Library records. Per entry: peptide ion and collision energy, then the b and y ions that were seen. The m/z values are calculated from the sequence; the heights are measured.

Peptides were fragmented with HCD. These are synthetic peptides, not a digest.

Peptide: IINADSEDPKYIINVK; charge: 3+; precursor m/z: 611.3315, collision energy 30
147.1128 (70) y1
227.1754 (230) b2
246.1812 (50) y2
341.2183 (60) b3
360.2242 (80) y3
439.2789 (20) y7²⁺
473.3082 (60) y4
487.8053 (230) y8²⁺
586.3923 (40) y5
653.3561 (110) y11²⁺
710.8696 (180) y12²⁺
746.3881 (220) y13²⁺
749.4556 (90) y6
803.4096 (1000) y14²⁺
859.9516 (200) y15²⁺
974.6033 (240) y8
1089.6302 (30) y9
1218.6729 (20) y10
1246.5950 (30) b11
1305.7048 (20) y11

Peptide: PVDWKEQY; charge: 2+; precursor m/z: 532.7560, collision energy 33
182.0812 (430) y1
197.1284 (1000) b2
310.1397 (140) y2
312.1554 (890) b3
313.6685 (20) b5²⁺
378.1898 (40) b6²⁺
439.1823 (90) y3
442.2191 (130) b7²⁺
498.2347 (240) b4
567.2773 (700) y4
626.3297 (90) b5
753.3566 (550) y5
755.3723 (100) b6
868.3835 (990) y6
883.4308 (70) b7
967.4520 (400) y7

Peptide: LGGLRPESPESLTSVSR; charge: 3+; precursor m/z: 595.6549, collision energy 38
171.1128 (110) b2
175.1190 (220) y1
228.1343 (70) b3
262.1510 (100) y2
275.1532 (10) y5²⁺
361.2194 (130) y3
405.7271 (40) b8²⁺
448.2514 (510) y4
454.2534 (30) b9²⁺
488.2589 (40) y9²⁺
497.3195 (150) b5
518.7747 (20) b10²⁺
549.2991 (1000) y5
562.2908 (20) b11²⁺
594.3722 (10) b6
662.3832 (250) y6
669.3566 (30) b13²⁺
722.8732 (40) y13²⁺
723.4148 (260) b7
749.4152 (640) y7
779.4152 (20) y14²⁺
807.9259 (160) y15²⁺
810.4468 (520) b8
836.4366 (490) y16²⁺
878.4578 (200) y8
907.4996 (10) b9
975.5106 (80) y9
1036.5422 (170) b10
1062.5426 (50) y10
1123.5742 (130) b11
1236.6583 (10) b12
1288.6379 (80) y12

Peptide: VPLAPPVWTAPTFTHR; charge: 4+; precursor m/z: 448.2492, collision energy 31
175.1190 (340) y1
197.1284 (210) b2
207.1164 (50) y3²⁺
280.6506 (30) y4²⁺
310.2125 (50) b3
312.1779 (150) y2
331.1745 (40) y5²⁺
379.7008 (560) y6²⁺
381.2496 (860) b4
413.2256 (260) y3
415.2194 (70) y7²⁺
478.3024 (830) b5
560.2939 (340) y4
575.3552 (200) b6
661.3416 (340) y5
674.4236 (170) b7
758.3944 (1000) y6
829.4315 (100) y7
930.4792 (60) y8

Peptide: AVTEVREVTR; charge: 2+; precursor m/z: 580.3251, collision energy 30
171.1128 (420) b2
175.1190 (900) y1
272.1605 (130) b3
276.1666 (70) y2
375.2350 (250) y3
380.2272 (1000) y6²⁺
401.2031 (150) b4
444.7485 (60) y7²⁺
495.2724 (280) y8²⁺
504.2776 (240) y4
656.3726 (60) b6
785.4152 (200) b7
884.4836 (160) b8
985.5313 (430) b9